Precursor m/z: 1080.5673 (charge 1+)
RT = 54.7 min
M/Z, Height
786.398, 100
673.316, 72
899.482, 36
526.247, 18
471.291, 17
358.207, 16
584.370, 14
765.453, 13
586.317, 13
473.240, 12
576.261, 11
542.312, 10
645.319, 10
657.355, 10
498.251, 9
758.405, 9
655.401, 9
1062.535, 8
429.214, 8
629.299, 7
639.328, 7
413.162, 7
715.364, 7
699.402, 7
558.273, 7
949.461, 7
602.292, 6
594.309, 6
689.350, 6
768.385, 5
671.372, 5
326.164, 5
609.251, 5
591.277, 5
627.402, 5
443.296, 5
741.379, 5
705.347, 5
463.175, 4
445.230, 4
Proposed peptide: AEDPLFILY
Match confidence: highly likely, 90%
Explained intensity: 68%
Bonds covered: 6 of 8
Source protein: Acetyl-coenzyme A synthetase, cytoplasmic (ACSS2, Q9NR19)
Protein positions: 307-315
Protein's organism: Homo sapiens
Annotation:
| m/z | ion |
|---|---|
| 326.16 | internal-DPL |
| 358.21 | internal-PLF |
| 413.16 | b4 |
| 471.29 | internal-PLFI |
| 473.24 | internal-DPLF |
| 498.25 | a5 |
| 526.25 | b5 |
| 584.37 | internal-PLFIL |
| 645.32 | a6 |
| 673.32 | b6 |
| 758.41 | a7 |
| 765.45 | y6 |
| 768.39 | b7-18 |
| 786.40 | b7 |
| 899.48 | b8 |
| 1062.54 | precursor-18 |

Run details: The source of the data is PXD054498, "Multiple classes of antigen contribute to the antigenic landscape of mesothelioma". The sample originates from Homo sapiens. Recorded for this sample: material: pleural effusion cells; clinical group: epithelioid malignant pleural mesothelioma; extract: HLA class I peptides (W6/32 immunoprecipitation). The samples were not digested with a protease. Instrument for these spectra: Bruker Daltonics timsTOF series.